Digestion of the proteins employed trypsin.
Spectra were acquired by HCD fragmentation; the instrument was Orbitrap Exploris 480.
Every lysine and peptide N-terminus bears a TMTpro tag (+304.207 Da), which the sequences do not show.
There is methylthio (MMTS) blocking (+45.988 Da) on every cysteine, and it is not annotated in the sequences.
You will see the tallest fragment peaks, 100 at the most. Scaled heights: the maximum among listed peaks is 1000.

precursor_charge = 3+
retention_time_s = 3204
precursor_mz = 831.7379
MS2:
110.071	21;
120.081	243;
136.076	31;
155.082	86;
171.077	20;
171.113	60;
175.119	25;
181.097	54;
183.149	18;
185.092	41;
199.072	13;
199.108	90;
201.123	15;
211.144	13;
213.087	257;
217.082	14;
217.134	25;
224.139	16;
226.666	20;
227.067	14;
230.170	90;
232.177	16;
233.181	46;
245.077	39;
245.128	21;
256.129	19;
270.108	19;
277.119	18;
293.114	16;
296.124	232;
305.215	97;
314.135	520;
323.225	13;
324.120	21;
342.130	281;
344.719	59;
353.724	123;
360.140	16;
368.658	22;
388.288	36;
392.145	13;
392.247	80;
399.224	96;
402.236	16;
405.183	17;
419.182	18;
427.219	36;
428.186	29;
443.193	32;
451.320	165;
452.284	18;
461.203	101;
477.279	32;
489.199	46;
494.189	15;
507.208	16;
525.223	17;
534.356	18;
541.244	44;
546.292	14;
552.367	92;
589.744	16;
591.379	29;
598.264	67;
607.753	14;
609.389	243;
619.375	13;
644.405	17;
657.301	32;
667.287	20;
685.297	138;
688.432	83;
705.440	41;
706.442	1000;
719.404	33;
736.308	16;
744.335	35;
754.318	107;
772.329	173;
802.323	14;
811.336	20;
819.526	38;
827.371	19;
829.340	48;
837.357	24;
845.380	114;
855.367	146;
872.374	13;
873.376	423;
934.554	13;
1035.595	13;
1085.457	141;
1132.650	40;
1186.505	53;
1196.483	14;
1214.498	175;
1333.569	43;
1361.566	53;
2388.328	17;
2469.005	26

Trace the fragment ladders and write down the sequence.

The precursor ion at m/z 831.7379 carries charge 3+, so its neutral mass is 2492.192 Da.

The y series is read from the C-terminus and starts from water plus a proton (19.018):
y1 451.320: +432.302 = K(+304.21)
y2 552.367: +101.047 = T
y3 609.389: +57.022 = G
y4 706.442: +97.053 = P
y5 819.526: +113.084 = L/I
y6 934.554: +115.028 = D
y7 1035.595: +101.041 = T
y8 1132.650: +97.055 = P
MH+ minus the last y ion: 1360.55 = an open gap

Start at 1.007 (a proton) and follow the b series from the N-terminus:
b1 392.247: +391.240 = S with the terminal +304.21
b2 541.244: +148.997 = C(+45.99)
b3 598.264: +57.020 = G
b4 685.297: +87.033 = S
b5 772.329: +87.032 = S
b6 873.376: +101.047 = T
b8 1085.457: +212.081 = a mass that would fit D + P
b9 1214.498: +129.041 = E
b10 1361.566: +147.068 = F

So far the sequence reads SCGSST[gap 212.081]EFPTDLPGTK, with masses in place of the unread parts. I and L are not distinguished.

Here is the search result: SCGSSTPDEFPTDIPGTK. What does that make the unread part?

212.081 Da is PD, whose residues add up to 212.080.
The peptide's calculated mass is 2492.206 Da.

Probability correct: 99%
Marked peaks: 451.320 -> y(1) +K; 552.367 -> y(2) +T; 609.389 -> y(3) +G; 706.442 -> y(4) +P; 353.724 -> y(4)++; 819.526 -> y(5) +I; 934.554 -> y(6) +D; 1035.595 -> y(7) +T; 1132.650 -> y(8) +P; 392.247 -> b(1) +S; 541.244 -> b(2) +C; 598.264 -> b(3) +G; 685.297 -> b(4) +S; 772.329 -> b(5) +S; 873.376 -> b(6) +T; 1085.457 -> b(8) +PD; 1214.498 -> b(9) +E; 1361.566 -> b(10) +F; 534.356 -> y(2)-H2O; 591.379 -> y(3)-H2O; 688.432 -> y(4)-H2O; 344.719 -> y(4)-H2O++; 667.287 -> b(4)-H2O; 754.318 -> b(5)-H2O; 855.367 -> b(6)-H2O; 1196.483 -> b(9)-H2O; 657.301 -> a(4); 744.335 -> a(5); 845.380 -> a(6); 1186.505 -> a(9); 1333.569 -> a(10); 155.082 -> internal PG; 171.113 -> internal TP-CO; 181.097 -> internal TP-H2O; 183.149 -> internal IP-CO; 185.092 -> internal PD-CO; 199.072 -> internal TD-H2O; 199.108 -> internal TP; 211.144 -> internal IP; 213.087 -> internal PD; 217.082 -> internal TD; 217.134 -> internal FP-CO; 227.067 -> internal DE-H2O; 245.077 -> internal DE; 245.128 -> internal FP; 256.129 -> internal PGT; 277.119 -> internal EF; 296.124 -> internal TPD-H2O; 314.135 -> internal TPD; 324.120 -> internal PDE-H2O; 342.130 -> internal PDE; 392.145 -> internal DEF; 427.219 -> internal PTDI; 461.203 -> internal FPTD; 489.199 -> internal PDEF; 120.081 -> imm F; 305.215 -> cleaved tag